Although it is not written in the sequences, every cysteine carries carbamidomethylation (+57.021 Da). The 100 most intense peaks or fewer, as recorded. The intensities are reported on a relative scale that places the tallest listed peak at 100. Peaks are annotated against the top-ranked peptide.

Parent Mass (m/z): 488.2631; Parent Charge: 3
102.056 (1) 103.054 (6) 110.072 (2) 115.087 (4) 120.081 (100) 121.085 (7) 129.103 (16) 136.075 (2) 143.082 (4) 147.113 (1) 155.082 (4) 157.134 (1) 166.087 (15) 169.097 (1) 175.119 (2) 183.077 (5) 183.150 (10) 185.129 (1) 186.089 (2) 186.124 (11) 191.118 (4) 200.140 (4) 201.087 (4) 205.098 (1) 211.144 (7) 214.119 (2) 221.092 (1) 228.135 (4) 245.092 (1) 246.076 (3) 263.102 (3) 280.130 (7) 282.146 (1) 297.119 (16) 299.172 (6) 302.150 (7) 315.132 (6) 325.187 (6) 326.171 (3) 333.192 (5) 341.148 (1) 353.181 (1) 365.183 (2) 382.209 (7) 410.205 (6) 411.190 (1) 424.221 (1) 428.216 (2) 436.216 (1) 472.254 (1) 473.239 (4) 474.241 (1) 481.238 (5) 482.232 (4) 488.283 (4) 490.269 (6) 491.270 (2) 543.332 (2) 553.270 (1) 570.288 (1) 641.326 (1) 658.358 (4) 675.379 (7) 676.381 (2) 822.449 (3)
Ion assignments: 166.087: y1; 280.130: y2; 490.269: y4; 675.379: y6; 822.449: y7; 201.087: b2; 315.132: b3; 428.216: b4; 570.288: b6; 641.326: b7; 263.102: y2-NH3; 472.254: y4-H2O; 473.239: y4-NH3; 658.358: y6-NH3; 183.077: b2-H2O; 297.119: b3-H2O; 410.205: b4-H2O; 411.190: b4-NH3; 481.238: b5-H2O; 482.232: b5-NH3; 553.270: b6-NH3; 102.056: a1; 115.087: internal-AA-CO; 143.082: internal-AA; 157.134: internal-LA-CO; 183.150: internal-PI-CO; 185.129: internal-LA; 186.089: internal-AN; 186.124: internal-GK; 200.140: internal-NL-CO; 205.098: internal-FG; 211.144: internal-PI; 214.119: internal-AAA; 228.135: internal-NL; 299.172: internal-ANL; 325.187: internal-PIN; 333.192: internal-FGK; 120.081: immonium F; 121.085: immonium F isotope; 474.241: y4-NH3 isotope; 491.270: y4 isotope; 676.381: y6 isotope
ID: EANLAAAFGKPINF
Assignment confidence: confident, 99%
Close rivals: nothing close
Mods: none; Chemical formula: C68H103N17O19; Monoisotopic mass: 1461.7616 Da; Error: +4.0 ppm; Intensity explained: 79%; Bonds covered: 9 of 13; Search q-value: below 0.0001; Protein match: Dihydrolipoyl dehydrogenase, mitochondrial (Dld, O08749); Protein positions: 496-509; Species: Mus musculus; Measured neutral mass: 1461.767 Da; Residues whose order the peaks leave open: E1-A2, G9-K10, P11-I12

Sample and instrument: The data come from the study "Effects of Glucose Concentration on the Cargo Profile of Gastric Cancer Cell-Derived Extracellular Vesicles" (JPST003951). The sample derives from Mus musculus. Recorded for this sample: strain: GAN-KP gastric cancer cells; material: extracellular vesicles from conditioned medium. Enzyme used for proteolysis: trypsin. Mass spectrometer used: Q Exactive.